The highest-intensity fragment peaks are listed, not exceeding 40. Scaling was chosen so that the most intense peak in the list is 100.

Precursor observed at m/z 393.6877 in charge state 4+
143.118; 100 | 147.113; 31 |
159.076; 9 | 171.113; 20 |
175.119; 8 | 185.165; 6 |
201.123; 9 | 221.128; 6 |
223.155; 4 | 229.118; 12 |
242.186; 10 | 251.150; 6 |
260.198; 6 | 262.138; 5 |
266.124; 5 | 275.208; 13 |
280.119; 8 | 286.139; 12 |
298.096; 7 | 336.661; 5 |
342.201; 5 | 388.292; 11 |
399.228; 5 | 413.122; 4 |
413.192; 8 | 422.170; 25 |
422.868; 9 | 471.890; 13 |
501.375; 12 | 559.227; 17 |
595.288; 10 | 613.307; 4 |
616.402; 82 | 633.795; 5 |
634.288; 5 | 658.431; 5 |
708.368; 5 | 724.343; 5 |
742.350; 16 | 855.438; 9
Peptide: GTFAH[Carbamidomethyl]LSELHC[Carbamidomethyl]DK
Confidence: tentative
Other candidates: GTFAHLSE[Carbamidomethyl]LHC[Carbamidomethyl]DK (speculative)
Annotated peaks, taking the likeliest candidate:
147.113  y1
422.170  y3
559.227  y4
471.890  y11(3+)
286.139  b5(2+)
422.868  y10(3+)
159.076  b2
280.119  y4(2+)
413.192  int FAH[Carbamidomethyl]
633.795  y10(2+)
262.138  y2
336.661  y5(2+)
413.122  int HC[Carbamidomethyl]D

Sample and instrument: The sample originates from Rattus norvegicus. Sample details: strain: Sprague-Dawley; material: liver; treatment: none (standard diet alone); dose: 0 mg/kg body weight; medium: standard diet; time: 12 weeks. The proteins had been digested by trypsin. Acquired on Q Exactive with HCD.